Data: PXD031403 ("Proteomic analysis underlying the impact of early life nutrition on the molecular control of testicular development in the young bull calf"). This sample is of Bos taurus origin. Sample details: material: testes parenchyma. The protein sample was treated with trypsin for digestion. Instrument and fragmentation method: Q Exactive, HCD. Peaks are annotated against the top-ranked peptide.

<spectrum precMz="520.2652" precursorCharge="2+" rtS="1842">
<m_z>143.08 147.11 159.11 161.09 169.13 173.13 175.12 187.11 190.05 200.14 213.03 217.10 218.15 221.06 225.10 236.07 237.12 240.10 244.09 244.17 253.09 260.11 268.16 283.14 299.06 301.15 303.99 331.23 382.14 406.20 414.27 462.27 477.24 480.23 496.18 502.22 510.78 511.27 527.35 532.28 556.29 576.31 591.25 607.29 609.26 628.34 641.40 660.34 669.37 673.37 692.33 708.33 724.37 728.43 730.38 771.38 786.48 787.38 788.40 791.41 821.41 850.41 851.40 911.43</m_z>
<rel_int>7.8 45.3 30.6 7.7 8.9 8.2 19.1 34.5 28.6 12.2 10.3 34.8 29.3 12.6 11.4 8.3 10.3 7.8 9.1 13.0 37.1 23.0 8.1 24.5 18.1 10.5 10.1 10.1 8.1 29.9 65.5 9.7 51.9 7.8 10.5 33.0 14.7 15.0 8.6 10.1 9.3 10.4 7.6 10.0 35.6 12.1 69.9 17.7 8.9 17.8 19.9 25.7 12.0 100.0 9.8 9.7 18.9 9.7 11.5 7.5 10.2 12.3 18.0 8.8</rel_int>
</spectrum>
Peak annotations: 147.11 -> y1, 187.11 -> y2-NH3, 283.14 -> b3-H2O, 301.15 -> b3, 477.24 -> y4, 576.31 -> y5, 911.43 -> y8
Proposed sequence: KDGYVWSGK
Confidence in the match: 0.99
Elemental formula: C48H70N12O14
Matched intensity: 15%
Bonds covered: 5 of 8
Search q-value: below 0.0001
From protein: Suppressor of cytokine signaling 4 (SOCS4, Q0VC91)
Residues: 27-35
Organism: Bos taurus
Observed mass: 1038.516 Da
Order not shown by the fragments: D2-G3, W6-G8
Looks chimeric with: DHENIVIAK (2+, m/z 519.78): 218.15 -> y2, 253.09 -> b2, 331.23 -> y3, 382.14 -> b3, 496.18 -> b4, 609.26 -> b5, 708.33 -> b6, 786.48 -> y7, 821.41 -> b7